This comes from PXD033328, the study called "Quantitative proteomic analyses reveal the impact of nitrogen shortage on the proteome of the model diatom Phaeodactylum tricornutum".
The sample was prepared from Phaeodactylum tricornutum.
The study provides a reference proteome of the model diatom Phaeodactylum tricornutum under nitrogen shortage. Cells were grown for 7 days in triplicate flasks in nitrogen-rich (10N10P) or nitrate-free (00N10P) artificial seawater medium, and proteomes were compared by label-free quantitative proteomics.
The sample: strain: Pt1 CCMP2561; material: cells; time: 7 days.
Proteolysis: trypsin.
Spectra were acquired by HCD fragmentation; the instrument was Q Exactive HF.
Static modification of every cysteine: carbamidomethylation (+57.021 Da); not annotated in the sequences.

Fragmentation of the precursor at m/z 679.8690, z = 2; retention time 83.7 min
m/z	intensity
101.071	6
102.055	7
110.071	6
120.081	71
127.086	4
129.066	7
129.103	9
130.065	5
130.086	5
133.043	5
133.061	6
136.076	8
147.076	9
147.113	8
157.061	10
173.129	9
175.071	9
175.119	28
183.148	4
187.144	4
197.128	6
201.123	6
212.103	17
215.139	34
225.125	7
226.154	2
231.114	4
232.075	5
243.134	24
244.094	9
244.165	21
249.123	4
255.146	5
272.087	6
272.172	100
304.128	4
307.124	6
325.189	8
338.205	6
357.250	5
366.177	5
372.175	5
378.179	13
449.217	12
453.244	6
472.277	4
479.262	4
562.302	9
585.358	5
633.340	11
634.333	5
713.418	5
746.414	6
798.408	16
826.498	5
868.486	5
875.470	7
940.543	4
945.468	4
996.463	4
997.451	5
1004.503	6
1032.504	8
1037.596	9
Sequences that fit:
- SSFPNLQIDLPK - 99%
Formula: C62H99N15O19
Explained intensity: 31%
Bonds covered: 10 of 11
Protein: Uncharacterized protein (PHATRDRAFT_49618, B7GB85)
Protein positions: 414-425
Observed mass: 1357.723 Da
Order taken from the database: none
Annotated peaks: y1 at 147.113; y2 at 244.165; y3 at 357.250; y4 at 472.277; y5 at 585.358; y6 at 713.418; y7 at 826.498; y8 at 940.543; y9 at 1037.596; b2 at 175.071; y1-H2O at 129.103; y1-NH3 at 130.086; y2-H2O at 226.154; b2-H2O at 157.061; b3-H2O at 304.128; a2 at 147.076; int. PNL at 325.189; int. PNLQ at 453.244; immonium Q at 101.071; immonium F at 120.081
Apparently also in the isolation window: ELLEELALACAK (2+), giving b2 at 243.134; y3 at 378.179; y4 at 449.217; y5 at 562.302; y6 at 633.340; y9 at 1004.503